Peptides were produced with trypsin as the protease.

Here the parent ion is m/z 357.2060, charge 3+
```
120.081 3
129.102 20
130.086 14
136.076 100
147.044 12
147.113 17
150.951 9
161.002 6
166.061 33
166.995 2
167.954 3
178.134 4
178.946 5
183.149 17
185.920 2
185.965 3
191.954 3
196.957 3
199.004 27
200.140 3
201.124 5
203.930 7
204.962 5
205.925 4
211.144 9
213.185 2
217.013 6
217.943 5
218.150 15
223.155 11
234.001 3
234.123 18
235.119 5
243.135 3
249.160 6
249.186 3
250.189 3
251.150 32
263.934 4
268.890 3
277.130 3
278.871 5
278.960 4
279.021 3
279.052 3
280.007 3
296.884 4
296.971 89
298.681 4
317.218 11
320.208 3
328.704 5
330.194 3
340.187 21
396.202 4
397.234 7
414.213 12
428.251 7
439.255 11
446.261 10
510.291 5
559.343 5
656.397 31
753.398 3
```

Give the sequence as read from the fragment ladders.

Precursor m/z 357.2060, charge 3+, neutral mass 1068.596 Da.

y series (read from the C-terminus; start 19.018, water plus a proton):
y1 147.113: +128.095 = K
y2 218.150: +71.037 = A
y3 317.218: +99.068 = V
y4 446.261: +129.043 = E
y5 559.343: +113.082 = L/I
y6 656.397: +97.054 = P
Between the last y ion and the whole peptide (MH+): 413.21 = a stretch of undetermined residues

b series read N-terminus first; origin at a proton (1.007):
b ion 414.213: +413.206 = a stretch of undetermined residues
b ion 753.398: +339.185 = a stretch of undetermined residues
Going from the last b ion to the whole peptide (MH+ minus water): 298.19 = a stretch of undetermined residues

Together the steps give [413.206]PLEVAK, with each open stretch written as its mass. L = Leu or Ile.

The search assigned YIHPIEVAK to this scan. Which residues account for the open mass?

The gap of 413.206 is YIH, calculated 413.206.
Whole peptide: calculated 1068.597 Da, measured 1068.596.

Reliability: 0.99
Ion assignments:
129.10	y1-H2O
130.09	y1-NH3
136.08	Imm-Y
147.11	y1
200.14	y2-H2O
201.12	y2-NH3
218.15	y2
249.16	a2
317.22	y3
328.70	y6^2
340.19	internal-PIE
396.20	b3-H2O
397.23	y7^2
414.21	b3
428.25	y4-H2O
439.26	internal-PIEV
446.26	y4
510.29	internal-PIEVA
559.34	y5
656.40	y6
753.40	b6